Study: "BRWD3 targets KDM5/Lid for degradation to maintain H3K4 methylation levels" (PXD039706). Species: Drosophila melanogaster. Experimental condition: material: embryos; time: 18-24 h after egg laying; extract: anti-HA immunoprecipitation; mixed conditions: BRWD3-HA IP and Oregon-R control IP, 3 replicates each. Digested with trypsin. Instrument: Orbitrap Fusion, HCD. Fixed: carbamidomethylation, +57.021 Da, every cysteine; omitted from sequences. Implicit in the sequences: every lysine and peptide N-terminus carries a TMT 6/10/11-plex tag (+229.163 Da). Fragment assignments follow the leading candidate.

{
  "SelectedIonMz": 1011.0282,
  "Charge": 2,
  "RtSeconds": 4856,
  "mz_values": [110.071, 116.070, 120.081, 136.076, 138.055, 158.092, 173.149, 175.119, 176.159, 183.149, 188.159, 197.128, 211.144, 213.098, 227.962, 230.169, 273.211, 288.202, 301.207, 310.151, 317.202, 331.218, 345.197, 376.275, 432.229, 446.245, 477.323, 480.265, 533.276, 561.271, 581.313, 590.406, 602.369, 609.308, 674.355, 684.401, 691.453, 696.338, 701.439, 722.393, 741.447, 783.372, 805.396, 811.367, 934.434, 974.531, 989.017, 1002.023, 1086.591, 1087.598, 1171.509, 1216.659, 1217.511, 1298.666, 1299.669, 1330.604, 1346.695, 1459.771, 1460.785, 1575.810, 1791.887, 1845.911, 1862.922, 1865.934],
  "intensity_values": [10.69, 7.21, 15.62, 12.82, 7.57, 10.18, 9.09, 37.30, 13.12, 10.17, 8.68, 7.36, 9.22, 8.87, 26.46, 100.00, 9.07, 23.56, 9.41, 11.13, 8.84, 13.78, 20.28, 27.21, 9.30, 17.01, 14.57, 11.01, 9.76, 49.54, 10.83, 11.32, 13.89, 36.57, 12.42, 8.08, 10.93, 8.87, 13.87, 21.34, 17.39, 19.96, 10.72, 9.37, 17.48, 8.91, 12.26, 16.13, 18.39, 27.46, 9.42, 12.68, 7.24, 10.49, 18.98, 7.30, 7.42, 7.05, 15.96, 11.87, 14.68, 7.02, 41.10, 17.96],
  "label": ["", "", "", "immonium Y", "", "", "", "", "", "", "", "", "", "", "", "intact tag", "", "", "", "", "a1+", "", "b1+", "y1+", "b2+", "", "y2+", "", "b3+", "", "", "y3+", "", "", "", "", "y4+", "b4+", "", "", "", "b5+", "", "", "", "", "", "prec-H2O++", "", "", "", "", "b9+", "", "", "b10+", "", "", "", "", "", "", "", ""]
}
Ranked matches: {"DSTYSMS(fo)STLTLTK": "very low", "DSTYSMSS(fo)TLTLTK": "very low", "DSTYSMSST(fo)LTLTK": "very low", "DSTYS(fo)MSSTLTLTK": "very low"}
The site of the modification is ambiguous.
Neutral mass: 2020.042 Da
Probably mixed in: TDDIMEITSTGPLEIR (2+), giving y1+ 175.12, y2+ 288.20, b2+ 446.25, b3+ 561.27, b4+ 674.36, y6+ 684.40, b5+ 805.40, b6+ 934.43, y12+ 1346.70, y13+ 1459.77